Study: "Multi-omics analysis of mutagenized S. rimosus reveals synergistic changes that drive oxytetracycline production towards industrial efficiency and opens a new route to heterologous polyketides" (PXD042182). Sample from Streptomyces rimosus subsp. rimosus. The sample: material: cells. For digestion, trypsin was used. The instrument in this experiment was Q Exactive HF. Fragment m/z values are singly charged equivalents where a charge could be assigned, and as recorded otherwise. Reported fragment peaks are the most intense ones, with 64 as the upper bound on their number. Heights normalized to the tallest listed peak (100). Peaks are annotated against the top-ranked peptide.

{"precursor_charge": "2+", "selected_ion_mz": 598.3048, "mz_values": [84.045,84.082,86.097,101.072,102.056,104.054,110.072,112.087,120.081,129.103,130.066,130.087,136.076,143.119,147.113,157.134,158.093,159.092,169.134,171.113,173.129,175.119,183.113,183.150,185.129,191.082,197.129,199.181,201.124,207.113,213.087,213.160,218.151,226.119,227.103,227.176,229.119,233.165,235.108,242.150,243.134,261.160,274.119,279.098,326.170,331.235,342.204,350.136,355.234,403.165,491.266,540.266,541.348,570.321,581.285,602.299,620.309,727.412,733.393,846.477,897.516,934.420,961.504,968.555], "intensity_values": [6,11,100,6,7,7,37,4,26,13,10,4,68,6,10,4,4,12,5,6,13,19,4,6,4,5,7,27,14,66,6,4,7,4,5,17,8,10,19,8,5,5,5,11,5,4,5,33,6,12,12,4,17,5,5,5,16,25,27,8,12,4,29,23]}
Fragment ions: {"147.113": "y1 +K", "218.151": "y2 +A", "331.235": "y3 +L", "491.266": "y4 +C[Carbamidomethyl]", "620.309": "y5 +E", "733.393": "y6 +I", "846.477": "y7 +I", "961.504": "y8 +D", "235.108": "b2 +AY", "350.136": "b3 +D", "129.103": "y1-H2O", "130.087": "y1-NH3", "201.124": "y2-NH3", "602.299": "y5-H2O", "207.113": "a2", "157.134": "LA-CO internal", "185.129": "LA internal", "199.181": "II-CO internal", "227.176": "II internal", "229.119": "DI internal", "243.134": "IE internal", "279.098": "YD internal", "342.204": "DII internal", "403.165": "IEC[Carbamidomethyl] internal", "84.045": "Imm-E-H2O", "84.082": "Imm-K-NH3", "86.097": "Imm-L/I", "102.056": "Imm-E", "136.076": "Imm-Y"}
Top candidate: AYDIIEC[Carbamidomethyl]LAK
Confidence: confident
Molecular formula: C53H86N12O17S; Monoisotopic mass: 1194.5955 Da; Precursor error: -0.3 ppm; Intensity explained: 63%; Neutral mass: 1194.595 Da; Stretches of unproven order: A1-Y2